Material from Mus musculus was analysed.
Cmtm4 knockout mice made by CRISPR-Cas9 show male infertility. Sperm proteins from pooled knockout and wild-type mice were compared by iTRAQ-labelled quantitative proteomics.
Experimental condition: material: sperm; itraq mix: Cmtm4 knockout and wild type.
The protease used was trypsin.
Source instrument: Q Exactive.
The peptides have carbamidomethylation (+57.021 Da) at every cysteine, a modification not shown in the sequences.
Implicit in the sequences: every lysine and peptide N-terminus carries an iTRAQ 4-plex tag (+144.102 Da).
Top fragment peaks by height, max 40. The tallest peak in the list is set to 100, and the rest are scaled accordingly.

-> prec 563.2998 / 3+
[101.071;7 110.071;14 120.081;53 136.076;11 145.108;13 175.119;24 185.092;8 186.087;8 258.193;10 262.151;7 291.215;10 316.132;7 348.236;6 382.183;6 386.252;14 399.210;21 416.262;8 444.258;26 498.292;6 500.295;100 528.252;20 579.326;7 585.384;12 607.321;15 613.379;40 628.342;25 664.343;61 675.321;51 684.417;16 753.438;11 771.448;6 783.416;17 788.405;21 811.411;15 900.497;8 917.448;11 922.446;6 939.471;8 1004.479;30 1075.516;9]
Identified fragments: 110.071 immonium H; 120.081 immonium F; 145.108 intact tag; 175.119 y(1); 186.087 int(AN); 258.193 b(1); 262.151 y(2); 382.183 y(3)-NH3; 386.252 b(3); 399.210 y(3); 500.295 b(4); 528.252 y(4); 585.384 a(5); 613.379 b(5); 675.321 y(5); 684.417 b(6); 753.438 b(7)-H2O; 771.448 b(7); 788.405 y(6); 900.497 b(8); 917.448 y(7); 1004.479 y(8); 1075.516 y(9)
Match: LGANIASEIFEHSR, secure
Monoisotopic mass: 1686.8811 Da | Error: -2.1 ppm | Explained intensity: 68% | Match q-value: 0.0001 | Taxon: Mus musculus | Residues whose order the peaks leave open: G2-A3